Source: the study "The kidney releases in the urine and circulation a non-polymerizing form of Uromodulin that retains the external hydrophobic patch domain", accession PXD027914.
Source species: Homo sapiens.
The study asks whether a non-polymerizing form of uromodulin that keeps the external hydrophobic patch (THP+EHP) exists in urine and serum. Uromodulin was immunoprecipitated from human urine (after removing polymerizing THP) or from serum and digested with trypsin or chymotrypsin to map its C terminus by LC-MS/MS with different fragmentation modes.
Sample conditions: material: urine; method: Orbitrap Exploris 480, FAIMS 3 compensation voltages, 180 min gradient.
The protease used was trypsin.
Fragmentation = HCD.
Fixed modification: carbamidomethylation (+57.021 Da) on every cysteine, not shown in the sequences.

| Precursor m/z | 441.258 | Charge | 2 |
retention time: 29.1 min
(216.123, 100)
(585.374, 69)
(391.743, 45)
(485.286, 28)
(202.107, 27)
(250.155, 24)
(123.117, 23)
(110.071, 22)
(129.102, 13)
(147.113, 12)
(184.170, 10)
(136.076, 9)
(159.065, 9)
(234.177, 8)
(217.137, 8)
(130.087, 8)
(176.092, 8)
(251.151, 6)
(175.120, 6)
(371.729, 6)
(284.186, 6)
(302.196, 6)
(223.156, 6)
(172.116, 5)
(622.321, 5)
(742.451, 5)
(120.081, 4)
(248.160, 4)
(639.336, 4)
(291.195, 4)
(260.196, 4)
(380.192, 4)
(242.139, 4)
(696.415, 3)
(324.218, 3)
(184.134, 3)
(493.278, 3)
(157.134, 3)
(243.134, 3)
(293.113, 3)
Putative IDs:
* HLEIELK, probability 0.75
* another sequence or form, probability 0.25
Precursor neutral mass: 880.501 Da
Explained peaks: 110.07 imm H, 129.10 y1-H2O, 130.09 y1-NH3, 147.11 y1, 223.16 a2, 251.15 b2, 260.20 y2, 380.19 b3, 493.28 b4, 622.32 b5